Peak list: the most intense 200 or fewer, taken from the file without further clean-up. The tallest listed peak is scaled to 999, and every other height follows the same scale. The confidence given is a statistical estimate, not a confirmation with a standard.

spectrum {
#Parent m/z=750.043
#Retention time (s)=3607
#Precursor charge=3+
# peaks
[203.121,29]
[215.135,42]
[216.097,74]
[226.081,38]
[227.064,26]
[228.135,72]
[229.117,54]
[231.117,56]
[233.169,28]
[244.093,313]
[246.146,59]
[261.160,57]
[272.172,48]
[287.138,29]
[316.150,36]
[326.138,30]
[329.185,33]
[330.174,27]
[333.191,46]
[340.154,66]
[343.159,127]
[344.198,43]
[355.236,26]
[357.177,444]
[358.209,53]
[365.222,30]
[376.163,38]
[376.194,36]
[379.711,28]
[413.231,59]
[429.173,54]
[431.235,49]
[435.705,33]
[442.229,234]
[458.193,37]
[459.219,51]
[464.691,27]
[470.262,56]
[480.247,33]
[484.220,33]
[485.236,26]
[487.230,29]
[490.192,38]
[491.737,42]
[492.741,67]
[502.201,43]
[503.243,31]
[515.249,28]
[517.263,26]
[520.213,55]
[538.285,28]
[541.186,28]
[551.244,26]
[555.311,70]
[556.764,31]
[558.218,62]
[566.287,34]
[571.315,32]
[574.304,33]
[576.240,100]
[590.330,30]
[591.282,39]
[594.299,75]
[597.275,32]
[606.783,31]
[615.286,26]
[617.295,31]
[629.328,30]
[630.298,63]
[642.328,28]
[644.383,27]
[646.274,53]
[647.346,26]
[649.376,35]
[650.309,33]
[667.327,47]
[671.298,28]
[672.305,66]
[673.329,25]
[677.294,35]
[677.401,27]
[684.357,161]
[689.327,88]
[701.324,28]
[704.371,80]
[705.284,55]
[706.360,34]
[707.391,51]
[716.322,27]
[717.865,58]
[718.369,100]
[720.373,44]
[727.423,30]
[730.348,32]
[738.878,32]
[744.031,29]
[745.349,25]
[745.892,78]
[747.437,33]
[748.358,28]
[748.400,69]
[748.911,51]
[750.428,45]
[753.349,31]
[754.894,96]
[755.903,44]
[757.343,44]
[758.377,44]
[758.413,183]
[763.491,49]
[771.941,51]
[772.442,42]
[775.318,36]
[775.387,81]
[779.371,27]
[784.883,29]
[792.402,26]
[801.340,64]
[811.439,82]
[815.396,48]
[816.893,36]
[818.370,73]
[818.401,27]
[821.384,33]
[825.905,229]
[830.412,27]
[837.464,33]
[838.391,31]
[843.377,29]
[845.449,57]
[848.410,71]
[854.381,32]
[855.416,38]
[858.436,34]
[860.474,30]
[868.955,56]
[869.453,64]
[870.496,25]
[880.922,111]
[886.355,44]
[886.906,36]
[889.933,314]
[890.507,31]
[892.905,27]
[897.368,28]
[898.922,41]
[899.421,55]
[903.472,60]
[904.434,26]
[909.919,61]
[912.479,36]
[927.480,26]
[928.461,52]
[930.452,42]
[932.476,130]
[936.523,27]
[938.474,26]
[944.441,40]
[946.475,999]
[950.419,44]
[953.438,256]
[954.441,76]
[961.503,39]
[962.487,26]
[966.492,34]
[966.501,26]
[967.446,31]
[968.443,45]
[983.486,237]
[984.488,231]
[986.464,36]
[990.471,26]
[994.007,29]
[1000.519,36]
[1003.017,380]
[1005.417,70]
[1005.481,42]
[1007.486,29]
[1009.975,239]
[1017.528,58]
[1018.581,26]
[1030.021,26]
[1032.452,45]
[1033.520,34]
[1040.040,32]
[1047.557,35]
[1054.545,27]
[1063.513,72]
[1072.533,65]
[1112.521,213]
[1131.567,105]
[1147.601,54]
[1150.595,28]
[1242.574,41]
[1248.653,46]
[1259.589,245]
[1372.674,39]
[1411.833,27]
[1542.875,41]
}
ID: NEILQTDWTSVIEKEEWK
Reliability: 0.99
Modified residues: none
Chemical formula: C101H154N24O34
Precursor neutral mass: 2247.107 Da
Residues the ladder does not order: N1-E2, S10-V11, E13-K14, W17-K18
Assignments: 216.097 [a2], 226.081 [b2-H2O], 227.064 [b2-NH3], 244.093 [b2], 287.138 [y4-H2O^2], 329.185 [a3], 333.191 [y2], 340.154 [b3-NH3], 355.236 [int(ILQ)], 357.177 [b3], 470.262 [b4], 490.192 [int(DWTS)], 574.304 [y9^2], 591.282 [y4], 717.865 [y11^2], 718.369 [y11^2 M+1], 775.387 [y12^2], 816.893 [y13-H2O^2], 825.905 [y13^2], 830.412 [y6-H2O], 848.410 [y6], 880.922 [y14-H2O^2], 889.933 [y14^2], 946.475 [y15^2], 961.503 [y7], 994.007 [y16-H2O^2], 1003.017 [y16^2], 1147.601 [y9], 1248.653 [y10]
Probable co-eluting peptide: MVLSGEGSDEIFGGYLYFHK, charge 3, m/z 750.36; its peaks: 231.117 [b2], 344.198 [b3], 431.235 [b4], 617.295 [b6], 707.391 [y5], 927.480 [y7], 1005.417 [b10], 1131.567 [y9]

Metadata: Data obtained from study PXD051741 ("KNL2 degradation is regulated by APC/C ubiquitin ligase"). Sample species: Arabidopsis thaliana. Sample conditions: extract: IgG bead affinity purification, in-gel tryptic digest. Cleaved with trypsin. Tandem mass spectra were obtained on maXis.